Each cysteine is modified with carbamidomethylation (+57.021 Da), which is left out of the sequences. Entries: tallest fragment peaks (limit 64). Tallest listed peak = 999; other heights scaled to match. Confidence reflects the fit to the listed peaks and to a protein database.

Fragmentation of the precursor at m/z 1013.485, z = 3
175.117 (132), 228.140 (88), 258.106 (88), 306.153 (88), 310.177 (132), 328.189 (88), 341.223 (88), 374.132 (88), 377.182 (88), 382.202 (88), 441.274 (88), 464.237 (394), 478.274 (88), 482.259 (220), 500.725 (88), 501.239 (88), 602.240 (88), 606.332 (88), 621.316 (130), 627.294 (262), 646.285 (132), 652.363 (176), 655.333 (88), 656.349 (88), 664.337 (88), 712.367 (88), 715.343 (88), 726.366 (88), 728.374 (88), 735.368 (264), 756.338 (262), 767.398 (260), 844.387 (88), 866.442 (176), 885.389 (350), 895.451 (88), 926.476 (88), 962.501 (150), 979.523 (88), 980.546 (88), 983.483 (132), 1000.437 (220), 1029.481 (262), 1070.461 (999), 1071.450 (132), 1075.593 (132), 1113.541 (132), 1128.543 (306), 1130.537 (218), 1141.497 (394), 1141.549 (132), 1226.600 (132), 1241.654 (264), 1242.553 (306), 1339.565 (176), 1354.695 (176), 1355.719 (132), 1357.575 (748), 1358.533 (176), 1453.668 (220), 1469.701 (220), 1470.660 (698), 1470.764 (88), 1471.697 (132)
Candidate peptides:
#1 KPCTIDGEQVLLDVLDTAGQEEYSAMR [99%]
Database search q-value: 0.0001
Measured neutral mass: 3037.433 Da
Order taken from the database: K1-D6, G7-Q9, G19-Q20, S24-M26
Marked peaks:
175.117 132 y(1)
228.140 88 ?
258.106 88 ?
306.153 88 ?
310.177 132 ?
328.189 88 internal-LDV
341.223 88 ?
374.132 88 ?
377.182 88 ?
382.202 88 ?
441.274 88 internal-VLLD
464.237 394 y(4)
478.274 88 ?
482.259 220 ?
500.725 88 ?
501.239 88 ?
602.240 88 ?
606.332 88 ?
621.316 130 b(11)(2+)
627.294 262 y(5)
646.285 132 ?
652.363 176 ?
655.333 88 ?
656.349 88 ?
664.337 88 ?
712.367 88 ?
715.343 88 b(6)
726.366 88 b(13)-H2O(2+)
728.374 88 ?
735.368 264 b(13)(2+)
756.338 262 y(6)
767.398 260 ?
844.387 88 ?
866.442 176 ?
885.389 350 y(7)
895.451 88 ?
926.476 88 ?
962.501 150 ?
979.523 88 ?
980.546 88 ?
983.483 132 ?
1000.437 220 ?
1029.481 262 b(9)
1070.461 999 y(9)
1071.450 132 ?
1075.593 132 ?
1113.541 132 ?
1128.543 306 b(10)
1130.537 218 ?
1141.497 394 y(10)
1141.549 132 ?
1226.600 132 ?
1241.654 264 ?
1242.553 306 y(11)
1339.565 176 y(12)-H2O
1354.695 176 b(12)
1355.719 132 ?
1357.575 748 y(12)
1358.533 176 ?
1453.668 220 ?
1469.701 220 b(13)
1470.660 698 y(13)
1470.764 88 ?
1471.697 132 ?

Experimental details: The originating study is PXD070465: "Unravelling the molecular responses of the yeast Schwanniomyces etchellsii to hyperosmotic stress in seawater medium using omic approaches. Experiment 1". Recorded for this sample: organism: Schwanniomyces etchellsii; strain: CECT 11406; material: yeast cells. Proteolysis: trypsin. Spectra were acquired on TripleTOF 6600+.